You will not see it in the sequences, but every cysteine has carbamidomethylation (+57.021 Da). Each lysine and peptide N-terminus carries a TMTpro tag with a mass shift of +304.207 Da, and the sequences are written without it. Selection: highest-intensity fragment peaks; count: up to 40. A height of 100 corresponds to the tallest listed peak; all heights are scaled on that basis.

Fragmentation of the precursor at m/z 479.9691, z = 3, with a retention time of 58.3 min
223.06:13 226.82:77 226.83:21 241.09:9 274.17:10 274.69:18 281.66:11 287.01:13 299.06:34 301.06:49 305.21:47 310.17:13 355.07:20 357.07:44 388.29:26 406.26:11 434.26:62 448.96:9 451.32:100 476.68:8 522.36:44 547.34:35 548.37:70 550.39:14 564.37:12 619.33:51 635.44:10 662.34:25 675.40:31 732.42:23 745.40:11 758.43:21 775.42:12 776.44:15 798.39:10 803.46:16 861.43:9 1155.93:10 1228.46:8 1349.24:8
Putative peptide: EQGLALAK
Probability: 99%
Other possibilities: n/a
Modified residues: only the fixed ones
Molecular formula: C52[13C]14H114N12[15N]4O18
Precursor neutral mass: 1436.885 Da
Peak identities:
ion	m/z
y1	451.32
y2	522.36
y3	635.44
b1	434.26
b3	619.33
b4	732.42
b5	803.46
a1	406.26
intact tag	305.21

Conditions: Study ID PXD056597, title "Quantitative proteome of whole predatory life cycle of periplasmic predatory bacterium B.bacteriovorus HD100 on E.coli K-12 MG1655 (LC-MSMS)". The sample originates from Bdellovibrio bacteriovorus HD100. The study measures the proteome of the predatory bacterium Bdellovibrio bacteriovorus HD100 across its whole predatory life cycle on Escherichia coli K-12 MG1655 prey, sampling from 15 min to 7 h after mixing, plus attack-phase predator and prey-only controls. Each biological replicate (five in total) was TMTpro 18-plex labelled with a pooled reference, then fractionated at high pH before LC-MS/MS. Conditions of this sample: strain: HD100 and K-12 MG1655; material: cell pellet; genotype: wild type; medium: Ca/HEPES buffer. Proteolysis was carried out with trypsin. Spectrometer: Orbitrap Fusion Lumos.